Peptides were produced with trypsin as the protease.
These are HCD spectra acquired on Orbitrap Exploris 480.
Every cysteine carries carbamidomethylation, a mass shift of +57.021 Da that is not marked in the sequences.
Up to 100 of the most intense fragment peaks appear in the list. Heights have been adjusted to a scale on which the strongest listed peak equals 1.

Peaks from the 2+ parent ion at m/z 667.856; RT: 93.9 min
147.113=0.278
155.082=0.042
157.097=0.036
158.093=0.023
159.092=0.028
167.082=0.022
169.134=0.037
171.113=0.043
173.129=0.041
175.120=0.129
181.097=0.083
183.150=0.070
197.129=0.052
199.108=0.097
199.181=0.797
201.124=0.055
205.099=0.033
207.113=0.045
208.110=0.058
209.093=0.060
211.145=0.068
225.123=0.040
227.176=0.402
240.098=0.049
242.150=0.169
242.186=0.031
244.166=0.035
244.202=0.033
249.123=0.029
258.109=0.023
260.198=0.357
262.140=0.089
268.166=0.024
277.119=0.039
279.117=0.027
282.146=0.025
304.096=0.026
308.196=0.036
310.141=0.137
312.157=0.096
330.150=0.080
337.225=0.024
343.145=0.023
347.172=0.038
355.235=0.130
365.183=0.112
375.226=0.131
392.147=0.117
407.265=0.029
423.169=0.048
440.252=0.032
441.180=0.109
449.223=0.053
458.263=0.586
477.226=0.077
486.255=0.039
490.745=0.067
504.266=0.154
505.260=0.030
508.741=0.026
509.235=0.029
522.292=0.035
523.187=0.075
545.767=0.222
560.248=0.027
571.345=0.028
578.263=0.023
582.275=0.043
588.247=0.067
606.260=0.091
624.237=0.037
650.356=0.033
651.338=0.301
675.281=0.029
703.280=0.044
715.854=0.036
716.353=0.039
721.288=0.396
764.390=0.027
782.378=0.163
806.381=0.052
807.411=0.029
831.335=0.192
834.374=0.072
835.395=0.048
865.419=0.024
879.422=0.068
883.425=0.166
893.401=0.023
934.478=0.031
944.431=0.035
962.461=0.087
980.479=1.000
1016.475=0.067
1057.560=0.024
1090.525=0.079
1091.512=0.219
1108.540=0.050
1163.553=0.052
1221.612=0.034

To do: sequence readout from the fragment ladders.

Precursor: m/z 667.856; charge: 2+; neutral mass: 1333.697 Da.

y series, read from the C-terminus, starting from water plus a proton (19.018):
y1 147.113: +128.095 = K
y2 260.198: +113.085 = L/I
y3 375.226: +115.028 = D
y4 504.266: +129.040 = E
y5 651.338: +147.072 = F
y6 782.378: +131.040 = M
y7 883.425: +101.047 = T
y8 980.479: +97.054 = P
y9 1108.540: +128.061 = Q
y10 1221.612: +113.072 = L/I
The gap from the last y ion to the whole peptide (MH+) is 113.09, which corresponds to L/I

b ions read from the N-terminal end; the starting point is a proton (1.007):
b2 227.176: +226.169 = a mass that would fit L/I + L/I
b3 355.235: +128.059 = Q

Match: ILQPTMFEDIK, calculated mass 1333.695 Da. Telling L from I takes more than these masses.

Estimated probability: 99%
Ion assignments: y1 at 147.113, int PT-CO at 171.113, int PT-H2O at 181.097, int PT at 199.108, a2 at 199.181, b2 at 227.176, int LQ at 242.150, y2-H2O at 242.186, int FE-CO at 249.123, y2 at 260.198, int FE at 277.119, int MF at 279.117, int PTM at 330.150, b3-H2O at 337.225, b3 at 355.235, y3 at 375.226, int FED at 392.147, int LQPT at 440.252, y4-H2O at 486.255, y8++ at 490.745, y4 at 504.266, int MFED at 523.187, y9-H2O++ at 545.767, int PTMFE at 606.260, y5 at 651.338, int PTMFED at 721.288, y6 at 782.378, y7-H2O at 865.419, y7 at 883.425, y8-H2O at 962.461, y8 at 980.479, y9-H2O at 1090.525, y9-NH3 at 1091.512, y9 at 1108.540, y10 at 1221.612